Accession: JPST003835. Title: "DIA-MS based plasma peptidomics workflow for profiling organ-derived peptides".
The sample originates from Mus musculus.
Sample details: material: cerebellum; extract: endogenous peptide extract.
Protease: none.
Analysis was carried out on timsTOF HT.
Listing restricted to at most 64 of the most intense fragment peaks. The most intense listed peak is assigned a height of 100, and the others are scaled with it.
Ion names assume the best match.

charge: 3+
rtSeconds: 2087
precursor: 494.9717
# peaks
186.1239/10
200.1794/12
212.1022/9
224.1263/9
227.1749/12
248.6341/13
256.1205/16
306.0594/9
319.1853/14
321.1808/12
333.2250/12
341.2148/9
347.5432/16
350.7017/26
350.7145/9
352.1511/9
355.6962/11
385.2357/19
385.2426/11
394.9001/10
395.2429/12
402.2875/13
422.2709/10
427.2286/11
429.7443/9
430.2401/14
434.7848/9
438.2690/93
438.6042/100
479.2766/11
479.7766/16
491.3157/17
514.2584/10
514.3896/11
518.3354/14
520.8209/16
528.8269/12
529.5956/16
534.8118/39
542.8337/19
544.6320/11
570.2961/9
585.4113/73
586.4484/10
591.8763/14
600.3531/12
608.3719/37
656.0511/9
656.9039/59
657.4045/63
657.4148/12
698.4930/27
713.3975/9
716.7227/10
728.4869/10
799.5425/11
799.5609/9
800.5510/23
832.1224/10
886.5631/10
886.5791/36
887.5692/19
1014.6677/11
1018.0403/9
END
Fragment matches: y5 585.41, y6 +L 698.49, y7 +T 799.54, y8 +S 886.58, y9 +K 1014.67, y12++ +GSG 608.37, y13++ +P 656.90, y13+++ 438.27, y2-H2O 227.17, y8-H2O++ 434.78, int(PGSGK) 427.23, y13+++ iso1 438.60, y13++ iso1 657.40
Top candidate: GLPGSGKSTLARLIL - 0.99
Modifications: none
Molecular formula: C66H119N19O19
Theoretical neutral mass: 1481.8930 Da
Precursor mass error: +0.2 ppm
Explained intensity: 45%
Bond coverage: 7 of 14
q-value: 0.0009